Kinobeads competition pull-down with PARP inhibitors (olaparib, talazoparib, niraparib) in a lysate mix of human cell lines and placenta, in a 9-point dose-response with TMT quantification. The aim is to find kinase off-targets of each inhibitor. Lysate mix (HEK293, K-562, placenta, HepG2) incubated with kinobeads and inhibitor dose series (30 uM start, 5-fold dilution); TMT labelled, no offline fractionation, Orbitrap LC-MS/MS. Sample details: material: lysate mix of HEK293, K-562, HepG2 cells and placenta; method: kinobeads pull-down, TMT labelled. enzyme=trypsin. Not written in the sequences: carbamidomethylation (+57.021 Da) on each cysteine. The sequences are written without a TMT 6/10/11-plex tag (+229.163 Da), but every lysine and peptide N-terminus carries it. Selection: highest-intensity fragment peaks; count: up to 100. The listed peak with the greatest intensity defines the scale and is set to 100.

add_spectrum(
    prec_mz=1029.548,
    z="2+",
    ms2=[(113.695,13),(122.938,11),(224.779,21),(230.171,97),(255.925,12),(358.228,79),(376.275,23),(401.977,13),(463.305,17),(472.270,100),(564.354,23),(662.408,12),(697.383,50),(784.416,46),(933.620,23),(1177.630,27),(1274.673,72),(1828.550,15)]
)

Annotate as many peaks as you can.
376.275 is y1 +K, 463.305 is y2 +S, 564.354 is y3 +T, 1177.630 is y9, 1274.673 is y10 +P, 358.228 is b1 +Q, 472.270 is b2 +N, 697.383 is b4 +PQ, 784.416 is b5 +S, 230.171 is whole tag

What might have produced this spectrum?
QNPQSPPQDSSVTSK
Certainty: 99%

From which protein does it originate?
Protein deacetylase HDAC6 (HDAC6, Q9UBN7), residues 18 to 32.

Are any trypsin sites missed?
None present.

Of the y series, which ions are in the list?
y1, y2, y3, y9 and y10.